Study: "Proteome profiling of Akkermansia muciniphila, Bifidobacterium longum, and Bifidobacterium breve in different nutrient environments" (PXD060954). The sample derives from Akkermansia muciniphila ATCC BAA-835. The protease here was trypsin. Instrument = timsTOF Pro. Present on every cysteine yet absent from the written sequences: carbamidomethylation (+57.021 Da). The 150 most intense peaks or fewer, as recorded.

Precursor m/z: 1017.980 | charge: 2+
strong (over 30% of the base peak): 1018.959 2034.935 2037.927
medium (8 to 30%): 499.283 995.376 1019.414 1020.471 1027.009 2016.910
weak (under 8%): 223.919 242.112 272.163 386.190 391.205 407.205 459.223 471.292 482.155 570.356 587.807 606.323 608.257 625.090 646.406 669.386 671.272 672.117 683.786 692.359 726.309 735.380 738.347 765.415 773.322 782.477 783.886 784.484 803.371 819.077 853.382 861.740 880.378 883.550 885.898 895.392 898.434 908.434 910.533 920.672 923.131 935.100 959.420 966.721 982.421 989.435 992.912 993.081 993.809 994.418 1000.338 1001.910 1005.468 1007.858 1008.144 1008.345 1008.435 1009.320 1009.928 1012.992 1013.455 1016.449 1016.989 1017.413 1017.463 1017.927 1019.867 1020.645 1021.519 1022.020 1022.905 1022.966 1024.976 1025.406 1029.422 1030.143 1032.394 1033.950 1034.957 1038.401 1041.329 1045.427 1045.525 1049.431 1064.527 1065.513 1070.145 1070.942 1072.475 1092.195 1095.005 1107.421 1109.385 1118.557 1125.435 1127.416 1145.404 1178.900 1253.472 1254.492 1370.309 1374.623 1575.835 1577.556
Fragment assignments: 1038.401 -> y(9); 1125.435 -> y(10) +S; 1253.472 -> y(11) +Q; 683.786 -> y(12)++ +L; 499.283 -> b(6); 669.386 -> b(8) +VA; 782.477 -> b(9) +L; 910.533 -> b(10) +Q; 1107.421 -> y(10)-H2O; 471.292 -> a(6)
Proposed sequence: LVSGAAVALQSGNDM[Oxidation]GPEM[Oxidation]R (0.90)
Modified residues: oxidation on M15 and oxidation on M19; Calculated mass: 2033.9510 Da; Observed mass: 2033.945 Da